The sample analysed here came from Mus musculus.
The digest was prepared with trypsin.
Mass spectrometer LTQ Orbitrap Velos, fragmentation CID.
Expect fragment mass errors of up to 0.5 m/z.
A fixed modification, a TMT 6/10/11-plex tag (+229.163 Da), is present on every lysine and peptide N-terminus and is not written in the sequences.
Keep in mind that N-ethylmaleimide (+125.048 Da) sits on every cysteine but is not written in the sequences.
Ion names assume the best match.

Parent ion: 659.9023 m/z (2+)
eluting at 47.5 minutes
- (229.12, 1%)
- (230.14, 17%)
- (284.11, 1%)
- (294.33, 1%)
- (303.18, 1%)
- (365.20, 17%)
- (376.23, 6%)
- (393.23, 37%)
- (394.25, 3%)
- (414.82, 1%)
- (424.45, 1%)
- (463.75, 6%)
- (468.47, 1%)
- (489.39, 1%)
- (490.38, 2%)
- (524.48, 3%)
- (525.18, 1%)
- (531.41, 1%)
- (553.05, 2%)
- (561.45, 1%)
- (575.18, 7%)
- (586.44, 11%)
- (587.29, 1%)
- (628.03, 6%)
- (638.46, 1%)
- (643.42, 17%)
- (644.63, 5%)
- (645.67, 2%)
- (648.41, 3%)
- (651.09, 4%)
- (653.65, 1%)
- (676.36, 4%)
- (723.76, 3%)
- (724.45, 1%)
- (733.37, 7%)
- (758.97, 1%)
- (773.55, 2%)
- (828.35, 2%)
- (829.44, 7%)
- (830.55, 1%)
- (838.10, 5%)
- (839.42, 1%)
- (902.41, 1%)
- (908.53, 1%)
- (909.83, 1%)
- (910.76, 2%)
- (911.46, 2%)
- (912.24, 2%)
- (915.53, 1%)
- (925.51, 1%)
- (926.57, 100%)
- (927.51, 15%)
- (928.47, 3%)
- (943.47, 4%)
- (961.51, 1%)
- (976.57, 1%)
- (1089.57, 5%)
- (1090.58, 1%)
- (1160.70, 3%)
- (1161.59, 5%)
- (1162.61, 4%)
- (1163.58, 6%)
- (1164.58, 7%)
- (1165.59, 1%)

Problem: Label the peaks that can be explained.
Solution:
376.23  y1
586.44  y3
643.42  y4
829.44  y5
926.57  y6
463.75  y6^2
393.23  b1
676.36  b3
733.37  b4
943.47  b6
365.20  a1
648.41  a3
651.09  p-H2O^2
394.25  b1+i
587.29  y3+i
927.51  y6+i

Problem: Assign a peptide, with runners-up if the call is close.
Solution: YPWGPLK (0.99)

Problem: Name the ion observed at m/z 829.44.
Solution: At m/z 829.44 the ion is y5, which denotes the last 5 residues (WGPLK), charge 1+.